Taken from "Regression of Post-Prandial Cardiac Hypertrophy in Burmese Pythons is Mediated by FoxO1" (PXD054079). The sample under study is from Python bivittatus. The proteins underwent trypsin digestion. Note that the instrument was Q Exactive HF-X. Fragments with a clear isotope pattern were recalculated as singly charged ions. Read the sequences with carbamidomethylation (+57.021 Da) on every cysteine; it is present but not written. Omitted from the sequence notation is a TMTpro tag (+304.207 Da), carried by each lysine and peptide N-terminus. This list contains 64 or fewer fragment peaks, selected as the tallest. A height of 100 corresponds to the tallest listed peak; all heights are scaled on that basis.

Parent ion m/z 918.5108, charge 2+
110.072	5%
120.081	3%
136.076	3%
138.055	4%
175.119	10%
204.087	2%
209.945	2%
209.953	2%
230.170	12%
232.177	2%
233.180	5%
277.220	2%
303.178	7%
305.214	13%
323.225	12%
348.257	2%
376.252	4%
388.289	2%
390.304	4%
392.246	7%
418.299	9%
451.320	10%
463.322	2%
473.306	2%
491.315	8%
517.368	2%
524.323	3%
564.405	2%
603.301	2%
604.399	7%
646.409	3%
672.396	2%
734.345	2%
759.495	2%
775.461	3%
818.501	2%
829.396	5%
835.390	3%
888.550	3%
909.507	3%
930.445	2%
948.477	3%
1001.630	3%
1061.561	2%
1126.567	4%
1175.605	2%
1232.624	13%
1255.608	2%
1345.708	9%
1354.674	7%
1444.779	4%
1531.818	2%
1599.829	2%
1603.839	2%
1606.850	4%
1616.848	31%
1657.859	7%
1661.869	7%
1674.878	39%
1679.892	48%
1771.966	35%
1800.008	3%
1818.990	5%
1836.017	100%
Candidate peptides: {"SVIGNLLTSSQEQR": "99%"}
Modified residues: only the fixed ones
Calculated monoisotopic mass: 1835.0073 Da
Precursor mass error: -0.2 ppm
Explained intensity: 40%
Backbone bonds with an ion: 10 of 13
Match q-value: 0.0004
Protein match: Xin actin-binding repeat-containing protein 1-like (LOC103065898, A0A9F5MTW9)
Position in protein: 1253-1266
Species: Python bivittatus
Stretches of unproven order: S9-E12
Fragment matches:
ion	m/z
y1	175.12
y2	303.18
y6	734.35
y7	835.39
y8	948.48
y9	1061.56
y10	1175.61
y11	1232.62
y12	1345.71
y13	1444.78
b1	392.25
b2	491.32
b3	604.40
b5	775.46
b6	888.55
b7	1001.63
b2-H2O	473.31
a2	463.32
precursor-H2O++	909.51
precursor	1836.02
tag ion	305.21